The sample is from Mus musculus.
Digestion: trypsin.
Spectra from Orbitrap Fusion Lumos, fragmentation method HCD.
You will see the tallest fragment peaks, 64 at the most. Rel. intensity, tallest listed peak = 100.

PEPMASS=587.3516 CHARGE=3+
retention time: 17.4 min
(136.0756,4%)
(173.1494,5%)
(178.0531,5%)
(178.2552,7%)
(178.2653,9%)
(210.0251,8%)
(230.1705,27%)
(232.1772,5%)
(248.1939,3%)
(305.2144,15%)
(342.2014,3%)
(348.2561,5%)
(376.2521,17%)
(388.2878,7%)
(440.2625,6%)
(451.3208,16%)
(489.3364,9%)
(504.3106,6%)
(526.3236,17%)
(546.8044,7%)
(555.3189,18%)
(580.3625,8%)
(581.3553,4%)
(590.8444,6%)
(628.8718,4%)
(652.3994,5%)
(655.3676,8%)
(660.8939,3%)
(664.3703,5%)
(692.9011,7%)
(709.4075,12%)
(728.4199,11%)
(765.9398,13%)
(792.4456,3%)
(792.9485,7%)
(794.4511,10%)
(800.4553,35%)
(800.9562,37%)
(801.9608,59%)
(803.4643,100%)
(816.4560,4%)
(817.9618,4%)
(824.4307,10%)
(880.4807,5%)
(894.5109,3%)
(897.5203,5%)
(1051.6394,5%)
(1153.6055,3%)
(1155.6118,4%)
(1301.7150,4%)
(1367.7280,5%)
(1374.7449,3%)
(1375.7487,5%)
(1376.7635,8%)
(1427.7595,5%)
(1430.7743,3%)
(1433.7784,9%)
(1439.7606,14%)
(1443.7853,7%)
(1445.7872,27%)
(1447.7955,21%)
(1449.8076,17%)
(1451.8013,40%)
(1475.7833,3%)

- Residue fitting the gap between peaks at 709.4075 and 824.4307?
  They sit 115.0232 apart, and that matches aspartate (D) (residue mass 115.0269).

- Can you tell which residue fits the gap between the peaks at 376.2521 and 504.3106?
  It works out to 128.0585, which fits glutamine (Q) (residue mass 128.0586).

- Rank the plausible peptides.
  [+304.2071]-AQK[+304.2071]DEEK[+304.2071]
Assignment confidence: very strong
Other candidates: -

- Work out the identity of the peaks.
  cleaved tag (305.2144); a1 (348.2561); b1 (376.2521); y1 (451.3208); b2 (504.3106); b4(2+) (526.3236); y2 (580.3625); b5(2+) (590.8444); y5(2+) (628.8718); b6(2+) (655.3676); y6(2+) (692.9011); y3 (709.4075); y4 (824.4307); b4 (1051.6394)

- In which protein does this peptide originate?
  Tropomyosin alpha-1 chain (Tpm1, P58771), residues 134 to 140.

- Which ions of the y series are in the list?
  y1, y2, y3, y4, y5 and y6.